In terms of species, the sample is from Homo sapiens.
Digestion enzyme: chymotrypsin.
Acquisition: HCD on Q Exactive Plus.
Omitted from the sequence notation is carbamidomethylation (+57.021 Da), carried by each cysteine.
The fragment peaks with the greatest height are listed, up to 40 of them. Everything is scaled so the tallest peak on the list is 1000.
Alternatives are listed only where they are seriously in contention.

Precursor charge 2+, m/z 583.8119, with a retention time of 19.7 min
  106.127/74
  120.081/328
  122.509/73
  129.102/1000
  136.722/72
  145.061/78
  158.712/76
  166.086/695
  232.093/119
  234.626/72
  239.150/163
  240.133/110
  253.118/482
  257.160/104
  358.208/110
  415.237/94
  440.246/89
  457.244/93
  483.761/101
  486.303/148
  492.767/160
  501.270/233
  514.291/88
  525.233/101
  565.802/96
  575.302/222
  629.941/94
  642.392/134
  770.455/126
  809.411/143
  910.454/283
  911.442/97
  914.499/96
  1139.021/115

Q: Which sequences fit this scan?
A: KQTKGVGASGSF - confident, 99%

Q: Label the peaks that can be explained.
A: 166.086 -> y1, 253.118 -> y2, 120.081 -> imm F, 910.454 -> y10, 501.270 -> b11++, 575.302 -> p-NH3++, 239.150 -> b2-H2O, 486.303 -> b4, 809.411 -> y9, 642.392 -> b6, 770.455 -> b8, 232.093 -> internal SGS, 240.133 -> b2-NH3, 358.208 -> b3, 257.160 -> b2, 525.233 -> y6, 914.499 -> b10, 145.061 -> internal SG